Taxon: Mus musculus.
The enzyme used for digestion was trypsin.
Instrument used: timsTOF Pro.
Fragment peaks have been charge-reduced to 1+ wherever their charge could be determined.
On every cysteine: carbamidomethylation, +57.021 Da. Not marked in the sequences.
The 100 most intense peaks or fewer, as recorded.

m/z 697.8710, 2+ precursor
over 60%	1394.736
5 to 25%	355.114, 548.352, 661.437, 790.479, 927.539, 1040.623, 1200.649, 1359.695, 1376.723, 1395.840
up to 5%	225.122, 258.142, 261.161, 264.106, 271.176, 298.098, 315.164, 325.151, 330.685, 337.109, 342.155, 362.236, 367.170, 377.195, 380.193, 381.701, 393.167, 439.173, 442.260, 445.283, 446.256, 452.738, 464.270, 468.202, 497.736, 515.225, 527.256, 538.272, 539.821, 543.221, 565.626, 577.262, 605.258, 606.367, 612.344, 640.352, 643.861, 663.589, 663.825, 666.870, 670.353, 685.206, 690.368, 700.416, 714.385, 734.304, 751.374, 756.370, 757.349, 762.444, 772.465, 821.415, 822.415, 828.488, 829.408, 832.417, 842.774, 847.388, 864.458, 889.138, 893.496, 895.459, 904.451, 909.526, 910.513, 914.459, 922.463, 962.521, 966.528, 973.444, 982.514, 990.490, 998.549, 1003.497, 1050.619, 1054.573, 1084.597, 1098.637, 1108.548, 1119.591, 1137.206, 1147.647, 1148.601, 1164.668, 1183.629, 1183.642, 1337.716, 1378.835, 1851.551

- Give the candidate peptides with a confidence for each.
  GHCLHEIFLLR
Estimated probability: 99%

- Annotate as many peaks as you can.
  y4 (548.352); y5 +I (661.437); y6 +E (790.479); y7 +H (927.539); y7++ (464.270); y8 +L (1040.623); y9 +C (1200.649); y10 +H (1337.716); b3 +GHC (355.114); b4 +L (468.202); b5 +H (605.258); b6 +E (734.304); b7 +I (847.388); b8++ +F (497.736); y2-NH3 (271.176); y6-H2O (772.465); y7-H2O (909.526); y7-NH3 (910.513); y9-NH3 (1183.629); b3-H2O (337.109); a5 (577.262); parent (1394.736); internal-LHE (380.193); internal-HEIF (527.256)

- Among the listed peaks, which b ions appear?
  b3, b4, b5, b6, b7 and b8.

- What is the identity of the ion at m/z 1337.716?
  mz=1337.716; ion=y10; description=the last 10 residues (HCLHEIFLLR), charge 1+

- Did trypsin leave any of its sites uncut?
  Zero.

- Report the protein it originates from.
  Alkyldihydroxyacetonephosphate synthase, peroxisomal (Agps, Q8C0I1), residues 175 to 185.